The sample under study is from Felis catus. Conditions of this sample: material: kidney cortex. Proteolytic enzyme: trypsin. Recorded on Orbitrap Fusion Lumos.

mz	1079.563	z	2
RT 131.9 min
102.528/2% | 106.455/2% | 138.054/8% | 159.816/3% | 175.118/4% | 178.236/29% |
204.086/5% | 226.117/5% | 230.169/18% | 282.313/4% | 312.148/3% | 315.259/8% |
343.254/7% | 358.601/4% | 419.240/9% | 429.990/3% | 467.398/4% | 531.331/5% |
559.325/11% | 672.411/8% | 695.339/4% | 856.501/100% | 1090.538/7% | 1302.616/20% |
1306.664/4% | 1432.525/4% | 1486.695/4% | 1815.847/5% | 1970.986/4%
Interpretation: [TMT6plex]-ISELSGC[Carbamidomethyl]NPDPQIVPFR [0.90]
Mods: a TMT 6/10/11-plex tag on the N-terminus and carbamidomethylation on C7 | Calculated monoisotopic mass: 2157.1091 Da | Matched intensity: 72% | Cleavages seen: 7 of 16 | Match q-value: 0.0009 | Species: Felis catus | Neutral mass: 2157.111 Da | Order not shown by the fragments: S2-E3, S5-N8, P9-D10, P11-V14, P15-F16
Peak assignments:
y1+ +R: 175.118
y3+ +PF: 419.240
y7+: 856.501
y13+: 1486.695
y16+ +SEL: 1815.847
b1+ +[TMT6plex]-I: 343.254
b3+ +SE: 559.325
b4+ +L: 672.411
b8+: 1090.538
b10+ +PD: 1302.616
a1+: 315.259
a3+: 531.331
int. PQ: 226.117
whole tag: 230.169